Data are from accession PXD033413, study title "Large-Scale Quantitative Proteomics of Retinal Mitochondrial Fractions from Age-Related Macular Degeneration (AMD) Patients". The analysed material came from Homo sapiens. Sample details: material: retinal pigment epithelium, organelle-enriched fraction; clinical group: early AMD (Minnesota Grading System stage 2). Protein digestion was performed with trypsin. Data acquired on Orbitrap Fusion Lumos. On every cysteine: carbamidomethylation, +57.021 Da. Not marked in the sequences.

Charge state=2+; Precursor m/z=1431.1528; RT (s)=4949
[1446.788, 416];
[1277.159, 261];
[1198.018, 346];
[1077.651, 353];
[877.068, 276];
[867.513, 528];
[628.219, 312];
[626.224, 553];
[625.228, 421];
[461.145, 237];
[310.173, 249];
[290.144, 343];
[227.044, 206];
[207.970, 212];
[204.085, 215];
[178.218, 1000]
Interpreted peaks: 867.513 (y8+), 1077.651 (y10+), 461.145 (b4+)
Rank 1: NCGEIFCNACSDNELPLPSSPKPVR, 0.60; anything else, 0.40
Observed mass: 2860.291 Da